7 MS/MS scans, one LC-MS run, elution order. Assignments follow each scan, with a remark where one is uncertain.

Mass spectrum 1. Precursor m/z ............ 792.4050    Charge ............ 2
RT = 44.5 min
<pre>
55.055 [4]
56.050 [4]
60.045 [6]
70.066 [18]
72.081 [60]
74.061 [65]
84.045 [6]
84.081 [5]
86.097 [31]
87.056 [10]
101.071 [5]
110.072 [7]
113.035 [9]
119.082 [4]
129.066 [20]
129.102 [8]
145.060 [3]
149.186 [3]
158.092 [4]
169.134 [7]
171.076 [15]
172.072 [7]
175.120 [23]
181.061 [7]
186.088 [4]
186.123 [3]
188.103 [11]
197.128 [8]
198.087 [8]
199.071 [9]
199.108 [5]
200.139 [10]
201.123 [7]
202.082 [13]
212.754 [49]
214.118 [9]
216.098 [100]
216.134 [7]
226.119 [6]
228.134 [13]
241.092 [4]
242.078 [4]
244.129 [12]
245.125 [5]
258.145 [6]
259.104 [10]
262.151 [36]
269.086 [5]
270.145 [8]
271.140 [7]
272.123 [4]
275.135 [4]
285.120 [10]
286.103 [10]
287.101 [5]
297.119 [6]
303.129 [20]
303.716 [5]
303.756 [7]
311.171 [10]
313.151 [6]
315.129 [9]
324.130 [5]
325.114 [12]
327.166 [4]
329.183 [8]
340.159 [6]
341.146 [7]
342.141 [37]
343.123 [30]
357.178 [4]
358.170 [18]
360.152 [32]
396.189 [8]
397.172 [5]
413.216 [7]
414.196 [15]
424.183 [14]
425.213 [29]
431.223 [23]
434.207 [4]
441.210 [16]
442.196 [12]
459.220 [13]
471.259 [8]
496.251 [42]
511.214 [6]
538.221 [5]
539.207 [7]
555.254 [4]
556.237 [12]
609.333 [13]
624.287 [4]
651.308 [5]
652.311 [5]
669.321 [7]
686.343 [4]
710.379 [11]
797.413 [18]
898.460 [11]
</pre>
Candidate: TNSGVNLTSTIAYSR
Estimated confidence: 99%
Ion assignments:
216.098: b2+
74.061: a1+
72.081: imm(V)
496.251: y4+
342.141: b4-H2O+
262.151: y2+
360.152: b4+
86.097: imm(L/I)
343.123: b4-NH3+
425.213: y3+
175.120: y1+
431.223: a5+
303.129: b3+
797.413: y7+
358.170: internal-NSGV
441.210: b5-H2O+
202.082: internal-NS
459.220: b5+
609.333: y5+
228.134: internal-NL
556.237: b6-NH3+
442.196: b5-NH3+
244.129: internal-SGV
898.460: y8+
188.103: a2+
710.379: y6+
311.171: internal-NLT-H2O
200.139: internal-NL-CO
87.056: imm(N)
286.103: b3-NH3+
285.120: b3-H2O+
259.104: internal-NSG
199.071: b2-NH3+
214.118: internal-VN
198.087: b2-H2O+
329.183: internal-NLT
271.140: internal-GVN
669.321: b7-NH3+
226.119: internal-SGV-H2O
60.045: imm(S)
245.125: y2-NH3+
158.092: y1-NH3+
555.254: b6-H2O+
241.092: internal-NSG-H2O
686.343: b7+
275.135: a3+
145.060: internal-SG
186.123: internal-VN-CO

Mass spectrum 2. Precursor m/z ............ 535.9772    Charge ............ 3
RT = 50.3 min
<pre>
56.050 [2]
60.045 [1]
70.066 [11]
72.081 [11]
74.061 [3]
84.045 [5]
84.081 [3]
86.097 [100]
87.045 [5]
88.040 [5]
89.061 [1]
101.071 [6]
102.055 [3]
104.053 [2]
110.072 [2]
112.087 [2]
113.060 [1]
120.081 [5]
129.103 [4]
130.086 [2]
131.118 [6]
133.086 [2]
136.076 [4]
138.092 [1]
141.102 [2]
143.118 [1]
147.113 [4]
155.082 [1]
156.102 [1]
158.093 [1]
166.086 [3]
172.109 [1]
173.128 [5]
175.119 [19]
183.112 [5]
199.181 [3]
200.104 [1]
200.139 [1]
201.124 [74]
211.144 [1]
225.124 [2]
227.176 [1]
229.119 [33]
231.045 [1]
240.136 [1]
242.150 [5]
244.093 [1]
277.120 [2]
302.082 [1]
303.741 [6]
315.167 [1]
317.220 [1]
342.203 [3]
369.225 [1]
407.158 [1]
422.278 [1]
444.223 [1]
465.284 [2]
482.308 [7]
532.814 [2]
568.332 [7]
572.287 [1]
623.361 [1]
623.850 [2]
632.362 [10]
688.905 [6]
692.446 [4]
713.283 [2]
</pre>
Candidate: DLLQASERPLPPLR isolated at M+1
Estimated confidence: 99%
Ion assignments:
86.097: imm(L/I)
201.124: a2+
229.119: b2+
175.119: y1+
70.066: imm(P)
632.362: y11++
568.332: y10++
482.308: y4+
688.905: y12++
101.071: imm(Q)
242.150: internal-LQ
84.045: imm(E-H2O)
88.040: a1+
692.446: y6+
342.203: b3+
199.181: internal-LL-CO
102.055: imm(E)
465.284: y4-NH3+
532.814: y9++
623.850: y11-NH3++
112.087: imm(R-NH3)
158.093: y1-NH3+
444.223: internal-ASER
623.361: y11-H2O++
172.109: internal-QA-CO
60.045: imm(S)
200.104: internal-QA
227.176: internal-LL
211.144: internal-PL

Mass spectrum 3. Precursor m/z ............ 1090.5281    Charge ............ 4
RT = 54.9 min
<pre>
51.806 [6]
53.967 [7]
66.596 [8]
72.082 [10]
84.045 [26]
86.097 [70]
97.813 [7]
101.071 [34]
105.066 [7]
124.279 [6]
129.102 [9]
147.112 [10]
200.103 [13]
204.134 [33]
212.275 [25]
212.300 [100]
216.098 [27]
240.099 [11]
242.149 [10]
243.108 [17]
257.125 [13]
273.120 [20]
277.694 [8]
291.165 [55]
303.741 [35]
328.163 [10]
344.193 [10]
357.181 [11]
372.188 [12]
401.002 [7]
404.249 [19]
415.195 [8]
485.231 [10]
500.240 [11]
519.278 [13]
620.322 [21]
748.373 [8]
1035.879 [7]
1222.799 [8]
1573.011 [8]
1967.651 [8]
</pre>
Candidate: SQGVQNEINQDDSLSQAQIDQQTATNQQVLQQAQTDLSGK isolated at M+2
Estimated confidence: 80%
Ion assignments:
86.097: imm(L/I)
291.165: y3+
101.071: imm(Q)
204.134: y2+
216.098: b2+
84.045: imm(E-H2O)
620.322: y6+
273.120: b3+
404.249: y4+
243.108: internal-QN
519.278: y5+
200.103: internal-QA
257.125: internal-QQ
372.188: b4+
500.240: b5+
242.149: internal-QI
344.193: a4+
72.082: imm(V)
147.112: y1+
485.231: internal-QNEI
328.163: internal-QAQ
129.102: y1-H2O+
415.195: internal-SQAQ
748.373: y7+

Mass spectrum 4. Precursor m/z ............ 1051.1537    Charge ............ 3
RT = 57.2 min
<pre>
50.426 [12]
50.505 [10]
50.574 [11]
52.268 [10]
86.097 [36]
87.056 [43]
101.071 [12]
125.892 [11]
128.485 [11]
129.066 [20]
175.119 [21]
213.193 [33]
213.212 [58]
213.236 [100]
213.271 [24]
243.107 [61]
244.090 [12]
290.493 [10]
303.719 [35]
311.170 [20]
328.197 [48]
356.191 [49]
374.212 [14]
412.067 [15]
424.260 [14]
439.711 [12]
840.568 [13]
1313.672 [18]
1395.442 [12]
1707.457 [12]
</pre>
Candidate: GANILAEVVGYGASSDAYHM[Oxidation]TSPAPDGEGAAR isolated at M+1
Estimated confidence: 60%
Ion assignments:
243.107: b3+
356.191: b4+
328.197: a4+
87.056: imm(N)
86.097: imm(L/I)
175.119: y1+
129.066: b2+
374.212: y4+
101.071: a2+
244.090: internal-GEG

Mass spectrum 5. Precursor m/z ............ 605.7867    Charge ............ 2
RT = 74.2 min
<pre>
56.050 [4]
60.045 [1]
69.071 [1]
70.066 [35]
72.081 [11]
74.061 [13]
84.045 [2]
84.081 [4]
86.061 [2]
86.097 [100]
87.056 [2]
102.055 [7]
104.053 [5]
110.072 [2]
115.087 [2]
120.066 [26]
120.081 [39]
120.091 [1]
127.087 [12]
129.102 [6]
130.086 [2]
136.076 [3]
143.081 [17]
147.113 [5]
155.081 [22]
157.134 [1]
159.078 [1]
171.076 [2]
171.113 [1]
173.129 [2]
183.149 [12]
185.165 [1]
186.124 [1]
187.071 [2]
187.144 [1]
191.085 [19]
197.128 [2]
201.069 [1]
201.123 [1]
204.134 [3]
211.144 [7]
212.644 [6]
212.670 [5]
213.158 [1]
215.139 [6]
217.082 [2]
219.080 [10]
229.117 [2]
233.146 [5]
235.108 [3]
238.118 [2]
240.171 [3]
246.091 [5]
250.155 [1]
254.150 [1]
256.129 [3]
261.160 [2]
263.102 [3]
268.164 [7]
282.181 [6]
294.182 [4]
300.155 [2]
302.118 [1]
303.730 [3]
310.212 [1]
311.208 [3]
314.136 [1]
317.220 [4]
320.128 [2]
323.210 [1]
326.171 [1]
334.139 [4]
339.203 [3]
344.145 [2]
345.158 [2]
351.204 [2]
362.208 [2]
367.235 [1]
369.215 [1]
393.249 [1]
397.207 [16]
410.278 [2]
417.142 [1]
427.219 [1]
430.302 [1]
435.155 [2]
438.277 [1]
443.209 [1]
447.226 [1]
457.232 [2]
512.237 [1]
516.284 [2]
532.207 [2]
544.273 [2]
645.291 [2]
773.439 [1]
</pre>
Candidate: SMTDPIADFLT
Estimated confidence: 85%
Ion assignments:
86.097: imm(L/I)
120.081: imm(F)
70.066: imm(P)
120.066: y1+
191.085: a2+
397.207: internal-DPIA
74.061: imm(T)
183.149: internal-PI-CO
219.080: b2+
102.055: y1-H2O+
211.144: internal-PI
215.139: y2-H2O+
282.181: internal-PIA
104.053: imm(M)
334.139: internal-ADF
235.108: internal-DF-CO
263.102: internal-DF
435.155: b4+
532.207: b5+
261.160: internal-FL
187.071: internal-AD
645.291: b6+
300.155: internal-IAD
362.208: y3-H2O+
217.082: internal-TD
320.128: b3+
417.142: b4-H2O+
447.226: internal-IADF
427.219: internal-TDPI
326.171: internal-DPI
302.118: b3-H2O+
60.045: a1+
314.136: internal-TDP
201.069: b2-H2O+
159.078: internal-AD-CO

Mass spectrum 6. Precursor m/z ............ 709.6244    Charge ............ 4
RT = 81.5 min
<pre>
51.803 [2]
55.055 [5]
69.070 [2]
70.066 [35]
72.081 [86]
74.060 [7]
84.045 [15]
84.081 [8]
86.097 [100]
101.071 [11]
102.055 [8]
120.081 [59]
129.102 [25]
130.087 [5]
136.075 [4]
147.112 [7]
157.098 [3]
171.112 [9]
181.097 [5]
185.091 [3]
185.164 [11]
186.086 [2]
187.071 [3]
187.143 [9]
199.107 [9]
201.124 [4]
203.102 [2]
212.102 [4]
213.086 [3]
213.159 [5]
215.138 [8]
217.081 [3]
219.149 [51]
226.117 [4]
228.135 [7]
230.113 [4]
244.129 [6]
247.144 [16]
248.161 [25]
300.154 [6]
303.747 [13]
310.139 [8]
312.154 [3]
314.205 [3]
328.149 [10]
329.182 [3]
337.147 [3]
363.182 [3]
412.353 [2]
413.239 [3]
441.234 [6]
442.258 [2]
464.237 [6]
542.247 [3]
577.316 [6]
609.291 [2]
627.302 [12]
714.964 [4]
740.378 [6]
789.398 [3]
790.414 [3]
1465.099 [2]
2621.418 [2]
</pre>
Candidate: FVPTELGEIVQTIVEDKFPDITDTK isolated at M+1
Estimated confidence: 90%
Ion assignments:
86.097: imm(L/I)
72.081: imm(V)
120.081: imm(F)
219.149: a2+
70.066: imm(P)
129.102: y1-H2O+
248.161: y2+
247.144: b2+
84.045: imm(E-H2O)
627.302: internal-PTELGE
185.164: internal-IV-CO
101.071: imm(Q)
328.149: internal-PTE
199.107: internal-PT
187.143: internal-TI-CO
171.112: internal-LG
310.139: internal-PTE-H2O
102.055: imm(E)
84.081: imm(K-NH3)
215.138: internal-TI
147.112: y1+
228.135: internal-VQ
74.060: y1++
577.316: y5+
441.234: internal-PTEL
300.154: internal-ELG
244.129: internal-DK
464.237: y4+
213.159: internal-IV
181.097: internal-PT-H2O
130.087: y1-NH3+
212.102: internal-QT-H2O
230.113: internal-QT
329.182: internal-VQT
314.205: internal-TIV
413.239: internal-LGEI
789.398: y7+
185.091: internal-PD-CO
213.086: internal-PD
217.081: internal-TD
363.182: y3+
187.071: internal-GE
542.247: internal-PDITD

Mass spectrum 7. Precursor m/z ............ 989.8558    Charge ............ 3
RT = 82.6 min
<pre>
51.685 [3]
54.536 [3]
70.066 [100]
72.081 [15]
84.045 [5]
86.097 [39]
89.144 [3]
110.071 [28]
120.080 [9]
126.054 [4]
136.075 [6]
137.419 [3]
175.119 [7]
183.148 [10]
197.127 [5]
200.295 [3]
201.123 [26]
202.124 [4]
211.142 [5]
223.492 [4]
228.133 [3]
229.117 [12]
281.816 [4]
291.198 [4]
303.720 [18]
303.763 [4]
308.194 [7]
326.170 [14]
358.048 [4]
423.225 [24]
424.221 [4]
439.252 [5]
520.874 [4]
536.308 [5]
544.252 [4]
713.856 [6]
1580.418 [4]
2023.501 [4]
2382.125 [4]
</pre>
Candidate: unassigned

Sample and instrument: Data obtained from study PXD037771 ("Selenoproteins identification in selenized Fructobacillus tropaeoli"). Sample from Fructobacillus tropaeoli. The study examines how the lactic acid bacterium Fructobacillus tropaeoli CRL 2034 makes selenoproteins. Cells were grown with 0 or 5 ppm selenium, and their cell-free extracts were separated by size-exclusion chromatography with selenium detection by ICP-MS. The main selenium peak was then digested and analysed by shotgun proteomics. Experimental condition: strain: CRL 2034; material: cell-free extract; medium: MRSf; time: 24 h growth; extract: size-exclusion chromatography selenium peak fraction, trypsin digest. Digest: trypsin. Tandem mass spectra were obtained on Q Exactive HF by means of HCD fragmentation.